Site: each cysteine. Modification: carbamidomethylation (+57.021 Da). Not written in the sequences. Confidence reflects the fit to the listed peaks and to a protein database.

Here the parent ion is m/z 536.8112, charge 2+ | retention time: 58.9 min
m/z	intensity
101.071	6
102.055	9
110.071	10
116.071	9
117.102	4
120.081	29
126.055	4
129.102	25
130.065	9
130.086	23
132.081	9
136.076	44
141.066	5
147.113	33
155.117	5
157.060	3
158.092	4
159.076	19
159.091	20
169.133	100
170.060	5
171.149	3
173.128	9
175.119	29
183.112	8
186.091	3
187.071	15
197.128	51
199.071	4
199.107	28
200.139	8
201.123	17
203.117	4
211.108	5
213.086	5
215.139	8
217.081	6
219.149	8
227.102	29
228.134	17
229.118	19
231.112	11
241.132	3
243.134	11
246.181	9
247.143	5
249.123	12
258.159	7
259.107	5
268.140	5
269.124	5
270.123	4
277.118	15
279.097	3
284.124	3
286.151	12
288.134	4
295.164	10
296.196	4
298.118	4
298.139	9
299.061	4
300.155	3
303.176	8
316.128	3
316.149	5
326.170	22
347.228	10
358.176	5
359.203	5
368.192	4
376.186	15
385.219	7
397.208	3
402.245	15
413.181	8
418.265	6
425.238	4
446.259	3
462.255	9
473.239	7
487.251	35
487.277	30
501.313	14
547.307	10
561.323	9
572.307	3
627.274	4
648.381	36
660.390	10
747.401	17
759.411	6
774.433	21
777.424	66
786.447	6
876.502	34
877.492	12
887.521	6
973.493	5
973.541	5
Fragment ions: 175.119: y1 +R; 303.176: y2 +Q; 402.245: y3 +V; 501.313: y4 +V; 648.381: y5 +F; 777.424: y6 +E; 973.541: y8 +PV; 487.277: y8++; 197.128: b2 +VP; 296.196: b3 +V; 425.238: b4 +E; 572.307: b5 +F; 158.092: y1-NH3; 286.151: y2-NH3; 385.219: y3-NH3; 759.411: y6-H2O; 169.133: a2; 358.176: int. VEF-H2O; 376.186: int. VEF; 473.239: int. PVEF; 101.071: Q immonium; 102.055: E immonium; 120.081: F immonium
Interpretation: VPVEFVVQR
Probability correct: 99%
Elemental formula: C50H81N13O13
Precursor mass error: +0.2 ppm
Explained intensity: 37%
Backbone bonds with an ion: 8 of 8
Precursor neutral mass: 1071.608 Da
Probable second peptide in the scan: VPEWVDTVK/2 at m/z 536.79, with 147.113: y1; 246.181: y2; 326.170: b3; 347.228: y3; 462.255: y4; 561.323: y5; 747.401: y6; 973.493: y8

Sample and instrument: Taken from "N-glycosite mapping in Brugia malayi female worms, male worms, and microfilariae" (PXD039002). In terms of species, the sample is from Brugia malayi. Conditions of this sample: material: microfilariae; time: microfilariae; treatment: PNGase F deglycosylation in 18O water; extract: total tryptic peptides (no enrichment). Proteolysis was carried out with trypsin. Recorded with HCD fragmentation (instrument: Q Exactive).